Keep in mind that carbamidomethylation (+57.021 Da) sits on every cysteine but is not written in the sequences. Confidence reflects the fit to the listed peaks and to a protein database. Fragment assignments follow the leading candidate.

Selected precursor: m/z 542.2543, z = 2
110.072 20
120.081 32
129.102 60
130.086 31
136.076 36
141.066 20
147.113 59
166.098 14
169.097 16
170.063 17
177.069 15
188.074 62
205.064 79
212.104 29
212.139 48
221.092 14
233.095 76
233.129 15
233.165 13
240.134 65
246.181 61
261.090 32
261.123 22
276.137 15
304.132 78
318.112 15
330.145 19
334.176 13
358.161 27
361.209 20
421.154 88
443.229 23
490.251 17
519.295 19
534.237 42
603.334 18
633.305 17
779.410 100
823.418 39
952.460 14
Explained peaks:
m/z 147.113: y1 +K
m/z 246.181: y2 +V
m/z 361.209: y3 +D
m/z 490.251: y4 +E
m/z 603.334: y5 +L
m/z 823.418: y7 +GY
m/z 952.460: y8 +E
m/z 261.090: b2 +ME
m/z 318.112: b3 +G
m/z 129.102: y1-H2O
m/z 130.086: y1-NH3
m/z 233.095: a2
m/z 334.176: internal GYL
m/z 358.161: internal LED
m/z 136.076: Imm-Y
Putative peptide: MEGYLEDVK (0.99)
Modified residues: none | Chemical formula: C47H74N10O17S | Calculated mass: 1082.4954 Da | Matched intensity: 37% | Backbone bonds with an ion: 8 of 8 | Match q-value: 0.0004 | Precursor neutral mass: 1082.494 Da

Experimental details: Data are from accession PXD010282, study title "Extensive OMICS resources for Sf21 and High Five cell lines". Species listed for the study: Spodoptera frugiperda and Trichoplusia ni. Recorded for this sample: strain: Sf21; material: cells; extract: tryptic peptides, high pH reversed-phase prefractionated; method: MaxQuant Andromeda peak list, HCD FTMS. Digest: trypsin. The peak lists were processed by MaxQuant, which moves fragments of known charge to their 1+ m/z.